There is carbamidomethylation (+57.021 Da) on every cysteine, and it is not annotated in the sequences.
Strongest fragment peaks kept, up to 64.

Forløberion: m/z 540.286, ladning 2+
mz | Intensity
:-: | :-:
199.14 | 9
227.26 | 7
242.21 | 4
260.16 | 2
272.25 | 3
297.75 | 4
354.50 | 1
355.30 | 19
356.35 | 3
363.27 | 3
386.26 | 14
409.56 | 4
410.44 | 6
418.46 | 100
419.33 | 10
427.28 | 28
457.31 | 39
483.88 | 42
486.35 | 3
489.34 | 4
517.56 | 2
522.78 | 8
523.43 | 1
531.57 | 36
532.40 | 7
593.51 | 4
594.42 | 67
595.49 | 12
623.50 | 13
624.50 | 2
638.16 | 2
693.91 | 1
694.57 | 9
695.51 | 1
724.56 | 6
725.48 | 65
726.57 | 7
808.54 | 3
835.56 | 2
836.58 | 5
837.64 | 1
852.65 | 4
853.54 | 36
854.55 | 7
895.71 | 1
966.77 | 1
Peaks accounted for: 272.25 y2, 386.26 y3, 457.31 y4, 594.42 y5, 297.75 y5(2+), 725.48 y6, 363.27 y6(2+), 853.54 y7, 427.28 y7(2+), 483.88 y8(2+), 227.26 b2, 355.30 b3, 486.35 b4, 623.50 b5, 694.57 b6, 808.54 b7, 836.58 y7-17, 418.46 y7-18(2+), 531.57 prec-18(2+), 356.35 b3+i, 595.49 y5+i, 624.50 b5+i, 695.51 b6+i, 726.57 y6+i, 837.64 y7-17+i, 854.55 y7+i
Best match: LLQMHANSR[Label:13C(6)15N(4)] 0.99
Mods: a heavy SILAC label on R9 | Elemental formula: C38[13C]6H76N12[15N]4O13S | Calculated mass: 1078.5581 Da | Cleavages seen: 7 of 8 | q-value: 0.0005 | From protein: Elongation factor G (fusA, A6QEJ9) | Location: 355-363 | Species: Staphylococcus aureus | Measured neutral mass: 1078.557 Da | Order taken from the database: S8-R9

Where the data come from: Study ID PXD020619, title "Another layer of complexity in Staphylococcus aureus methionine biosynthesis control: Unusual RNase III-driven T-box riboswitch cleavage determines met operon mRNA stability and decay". Sampled organism(s): Staphylococcus aureus subsp. aureus str. Newman. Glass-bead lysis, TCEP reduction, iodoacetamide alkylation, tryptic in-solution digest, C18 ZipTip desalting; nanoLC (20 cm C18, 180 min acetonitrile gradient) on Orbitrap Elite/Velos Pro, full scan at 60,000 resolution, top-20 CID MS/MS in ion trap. Sample details: strain: Newman; material: cells; medium: chemically defined medium without methionine; treatment: methionine addition after methionine deprivation; dose: 10 mM methionine. Protein cleavage by trypsin. Fragment m/z values are accurate only to about 0.5.